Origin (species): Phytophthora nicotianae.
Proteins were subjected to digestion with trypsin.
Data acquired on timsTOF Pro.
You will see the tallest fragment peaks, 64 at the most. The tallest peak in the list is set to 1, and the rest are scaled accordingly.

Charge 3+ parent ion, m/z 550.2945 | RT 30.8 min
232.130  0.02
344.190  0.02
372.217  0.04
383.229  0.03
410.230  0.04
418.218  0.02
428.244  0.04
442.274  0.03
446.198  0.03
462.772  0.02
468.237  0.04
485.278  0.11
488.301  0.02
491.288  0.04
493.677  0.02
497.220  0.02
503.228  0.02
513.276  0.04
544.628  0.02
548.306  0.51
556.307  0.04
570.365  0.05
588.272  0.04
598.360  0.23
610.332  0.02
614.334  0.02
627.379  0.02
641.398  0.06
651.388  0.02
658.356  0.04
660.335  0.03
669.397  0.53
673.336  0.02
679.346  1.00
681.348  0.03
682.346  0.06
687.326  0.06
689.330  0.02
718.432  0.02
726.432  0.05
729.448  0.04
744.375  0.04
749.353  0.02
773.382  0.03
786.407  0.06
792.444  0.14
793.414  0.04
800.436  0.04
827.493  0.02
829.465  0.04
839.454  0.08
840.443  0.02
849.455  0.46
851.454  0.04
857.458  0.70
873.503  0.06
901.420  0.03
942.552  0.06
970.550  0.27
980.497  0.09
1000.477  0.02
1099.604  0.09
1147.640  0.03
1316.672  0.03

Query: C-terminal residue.
Lysine (K)

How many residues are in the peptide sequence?
Its length is 17 residues.

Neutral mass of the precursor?
With 1.00728 as the proton mass, (m/z − 1.00728) × 3 = 1647.862 Da.

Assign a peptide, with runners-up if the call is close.
KADIGIAMGIMGSAVSK (99%)

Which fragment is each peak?
y5+	491.288
y6+	548.306
y7+	679.346
y8+	792.444
y9+	849.455
y10+	980.497
b4+	428.244
b5+	485.278
b6+	598.360
b7+	669.397
b8+	800.436
b9+	857.458
b10+	970.550
b14+	1316.672
b7-H2O+	651.388
b9-H2O+	839.454
b9-NH3+	840.443
a6+	570.365
a7+	641.398
a9+	829.465
a10+	942.552
prec-NH3+++	544.628

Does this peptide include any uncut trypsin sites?
Number missed: 1, directly after K1.

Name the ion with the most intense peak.
m/z: 679.346 | Ion: y7+ | Description: the last 7 residues (MGSAVSK), charge 1+